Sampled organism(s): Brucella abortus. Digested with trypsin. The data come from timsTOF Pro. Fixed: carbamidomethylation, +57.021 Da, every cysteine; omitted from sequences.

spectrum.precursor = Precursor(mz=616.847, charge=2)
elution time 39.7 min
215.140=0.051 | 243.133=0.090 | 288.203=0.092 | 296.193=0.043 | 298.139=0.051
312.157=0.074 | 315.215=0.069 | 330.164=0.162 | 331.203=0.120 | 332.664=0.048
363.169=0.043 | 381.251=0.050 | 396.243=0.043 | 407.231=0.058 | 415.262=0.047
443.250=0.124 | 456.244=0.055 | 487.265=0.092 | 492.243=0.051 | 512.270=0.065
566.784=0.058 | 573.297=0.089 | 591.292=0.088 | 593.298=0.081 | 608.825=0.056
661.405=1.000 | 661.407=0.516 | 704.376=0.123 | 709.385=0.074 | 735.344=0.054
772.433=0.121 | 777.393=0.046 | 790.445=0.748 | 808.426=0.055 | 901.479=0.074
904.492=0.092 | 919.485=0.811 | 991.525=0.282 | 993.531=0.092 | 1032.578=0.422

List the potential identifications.
SLLEEPIYIR
P(correct): 99%

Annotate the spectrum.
{"y2": 288.203, "b3-H2O": 296.193, "y5++": 331.203, "b4": 443.250, "y5": 661.405, "y6-H2O": 772.433, "y6": 790.445, "y7-H2O": 901.479, "y7": 919.485, "y8": 1032.578}
Probable second peptide in the scan: LESVTLDMLGR, charge 2, m/z 617.33; its peaks: b2 243.133, b3 330.164, y5 591.292, y6 704.376, y8 904.492, y9 991.525